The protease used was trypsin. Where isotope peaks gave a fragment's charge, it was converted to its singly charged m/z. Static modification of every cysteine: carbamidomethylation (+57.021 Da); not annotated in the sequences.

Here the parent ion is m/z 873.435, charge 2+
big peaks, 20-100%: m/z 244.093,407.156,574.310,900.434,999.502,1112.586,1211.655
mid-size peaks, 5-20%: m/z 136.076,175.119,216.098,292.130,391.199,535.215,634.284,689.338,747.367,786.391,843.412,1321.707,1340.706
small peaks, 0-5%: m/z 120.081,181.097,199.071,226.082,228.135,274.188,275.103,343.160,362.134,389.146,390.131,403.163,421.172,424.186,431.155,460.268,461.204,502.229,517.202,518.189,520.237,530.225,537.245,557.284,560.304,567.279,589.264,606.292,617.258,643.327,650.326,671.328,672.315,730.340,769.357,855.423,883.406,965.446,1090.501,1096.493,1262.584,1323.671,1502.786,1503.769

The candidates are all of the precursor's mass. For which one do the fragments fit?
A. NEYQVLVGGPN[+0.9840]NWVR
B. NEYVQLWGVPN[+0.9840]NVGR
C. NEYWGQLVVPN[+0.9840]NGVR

A, i.e. NEYQVLVGGPN[+0.9840]NWVR.

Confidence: 98%
Assignments:
m/z 136.076: immonium Y
m/z 175.119: y1
m/z 216.098: a2
m/z 226.082: b2-H2O
m/z 228.135: int QV
m/z 244.093: b2
m/z 274.188: y2
m/z 292.130: int YQ
m/z 389.146: b3-H2O
m/z 390.131: b3-NH3
m/z 391.199: int YQV
m/z 403.163: int EYQ-H2O
m/z 407.156: b3
m/z 421.172: int EYQ
m/z 460.268: y3
m/z 517.202: b4-H2O
m/z 518.189: b4-NH3
m/z 520.237: int EYQV
m/z 535.215: b4
m/z 557.284: y4-NH3
m/z 574.310: y4
m/z 606.292: a5
m/z 617.258: b5-NH3
m/z 634.284: b5
m/z 672.315: y5-NH3
m/z 689.338: y5
m/z 730.340: b6-NH3
m/z 747.367: b6
m/z 769.357: y6-NH3
m/z 786.391: y6
m/z 843.412: y7
m/z 883.406: y8-NH3
m/z 900.434: y8
m/z 999.502: y9
m/z 1112.586: y10
m/z 1211.655: y11
m/z 1502.786: y13